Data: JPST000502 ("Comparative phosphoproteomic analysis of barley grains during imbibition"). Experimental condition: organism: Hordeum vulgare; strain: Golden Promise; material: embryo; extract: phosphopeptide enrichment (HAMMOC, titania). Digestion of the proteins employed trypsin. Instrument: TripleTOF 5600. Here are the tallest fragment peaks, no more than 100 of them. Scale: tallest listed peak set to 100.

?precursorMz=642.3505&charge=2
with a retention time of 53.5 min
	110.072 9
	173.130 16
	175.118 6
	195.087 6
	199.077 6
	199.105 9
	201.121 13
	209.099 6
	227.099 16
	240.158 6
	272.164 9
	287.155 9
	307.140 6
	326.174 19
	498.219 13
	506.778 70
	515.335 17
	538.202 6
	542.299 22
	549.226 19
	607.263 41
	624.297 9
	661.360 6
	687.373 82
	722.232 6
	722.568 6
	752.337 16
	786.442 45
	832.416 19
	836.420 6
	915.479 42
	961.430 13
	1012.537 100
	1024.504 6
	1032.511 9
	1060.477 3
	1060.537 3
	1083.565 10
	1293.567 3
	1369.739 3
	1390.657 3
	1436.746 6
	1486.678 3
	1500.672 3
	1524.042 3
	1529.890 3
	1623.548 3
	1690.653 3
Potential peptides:
1) SLAPEVGDVLQR, 99%
Precursor mass error: -1.3 ppm | Intensity explained: 63% | Backbone bonds with an ion: 7 of 11 | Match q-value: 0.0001
Peaks accounted for: 175.118 [y(1)+]; 515.335 [y(4)+]; 687.373 [y(6)+]; 786.442 [y(7)+]; 915.479 [y(8)+]; 1012.537 [y(9)+]; 506.778 [y(9)++]; 1083.565 [y(10)+]; 542.299 [y(10)++]; 201.121 [b(2)+]; 272.164 [b(3)+]; 173.130 [a(2)+]; 199.105 [int(PE-CO)]; 227.099 [int(PE)]; 498.219 [int(PEVGD)]